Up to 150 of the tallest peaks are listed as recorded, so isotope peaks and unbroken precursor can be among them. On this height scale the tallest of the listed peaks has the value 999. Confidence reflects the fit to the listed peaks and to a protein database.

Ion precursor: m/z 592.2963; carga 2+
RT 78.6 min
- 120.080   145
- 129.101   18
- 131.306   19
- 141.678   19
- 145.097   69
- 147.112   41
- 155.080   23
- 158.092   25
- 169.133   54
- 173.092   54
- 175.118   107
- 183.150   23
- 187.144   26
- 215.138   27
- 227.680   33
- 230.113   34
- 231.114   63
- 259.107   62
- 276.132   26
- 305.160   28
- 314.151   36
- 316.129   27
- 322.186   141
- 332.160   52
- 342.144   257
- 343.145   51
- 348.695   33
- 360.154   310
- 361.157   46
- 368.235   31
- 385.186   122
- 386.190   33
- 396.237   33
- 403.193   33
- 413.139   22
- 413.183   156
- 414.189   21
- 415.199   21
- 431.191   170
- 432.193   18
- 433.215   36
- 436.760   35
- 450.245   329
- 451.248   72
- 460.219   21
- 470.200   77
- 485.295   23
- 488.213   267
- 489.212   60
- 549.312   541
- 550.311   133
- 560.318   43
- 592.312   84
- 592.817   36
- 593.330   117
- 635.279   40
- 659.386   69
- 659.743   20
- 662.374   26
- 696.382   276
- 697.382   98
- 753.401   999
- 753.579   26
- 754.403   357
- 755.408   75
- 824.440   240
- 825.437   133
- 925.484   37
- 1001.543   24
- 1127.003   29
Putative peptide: [-18.0106]-EFTAGFVQFR
Reliability: 75%
Neutral mass: 1182.578 Da
Fragment annotation: 753.40 [y6] | 549.31 [y4] | 754.40 [y6 isotope] | 450.25 [y3] | 360.15 [b3] | 696.38 [y5] | 488.21 [b5] | 342.14 [b3-H2O] | 824.44 [y7] | 431.19 [b4] | 413.18 [b4-H2O] | 120.08 [imm. F] | 322.19 [y2] | 550.31 [y4 isotope] | 825.44 [y7 isotope] | 175.12 [y1] | 697.38 [y5 isotope] | 470.20 [b5-H2O] | 755.41 [y6 2nd isotope] | 451.25 [y3 isotope] | 145.10 [internal TA-CO] | 231.11 [a2] | 259.11 [b2] | 489.21 [b5 isotope] | 173.09 [internal TA] | 332.16 [a3] | 343.15 [b3-H2O isotope] | 361.16 [b3 isotope] | 635.28 [b6] | 925.48 [y8] | 433.22 [y3-NH3] | 230.11 [internal TAG] | 348.70 [y5++] | 403.19 [a4] | 305.16 [y2-NH3] | 276.13 [internal QF] | 158.09 [y1-NH3] | 155.08 [internal TA-H2O] | 460.22 [a5] | 414.19 [b4-H2O isotope] | 432.19 [b4 isotope]

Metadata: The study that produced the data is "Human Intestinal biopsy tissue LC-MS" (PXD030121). The material is from Homo sapiens. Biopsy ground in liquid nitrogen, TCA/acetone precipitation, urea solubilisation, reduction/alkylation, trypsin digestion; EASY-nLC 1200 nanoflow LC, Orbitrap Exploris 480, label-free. Sample conditions: material: colon biopsy tissue; clinical group: severe ulcerative colitis; treatment: none (no infliximab history). Digestion protease: trypsin. MS/MS on Orbitrap Exploris 480, fragmentation by HCD.